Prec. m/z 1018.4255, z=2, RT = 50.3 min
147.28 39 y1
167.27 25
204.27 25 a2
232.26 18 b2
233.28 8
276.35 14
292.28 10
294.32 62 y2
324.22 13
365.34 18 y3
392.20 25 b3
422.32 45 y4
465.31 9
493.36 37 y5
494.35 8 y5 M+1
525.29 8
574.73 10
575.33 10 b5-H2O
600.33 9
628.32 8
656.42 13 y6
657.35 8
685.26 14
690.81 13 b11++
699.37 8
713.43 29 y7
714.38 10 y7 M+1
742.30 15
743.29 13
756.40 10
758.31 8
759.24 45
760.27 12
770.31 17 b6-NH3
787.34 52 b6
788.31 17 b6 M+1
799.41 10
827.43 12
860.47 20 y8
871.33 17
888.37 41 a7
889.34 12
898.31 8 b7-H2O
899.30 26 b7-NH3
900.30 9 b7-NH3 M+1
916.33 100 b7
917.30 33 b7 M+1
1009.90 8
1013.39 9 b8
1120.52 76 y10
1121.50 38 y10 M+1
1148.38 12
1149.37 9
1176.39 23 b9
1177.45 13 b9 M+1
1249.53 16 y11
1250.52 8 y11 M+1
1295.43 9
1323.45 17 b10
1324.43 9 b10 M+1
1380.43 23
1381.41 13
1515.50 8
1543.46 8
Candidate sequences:
* C[+57.0215]AC[+57.0215]SNH[+57.0215]EPYFGYAGAFK (leaning)

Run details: enzyme=trypsin. Method used for fragmentation: HCD. Fragment masses are of low resolution, good to about 0.5 m/z.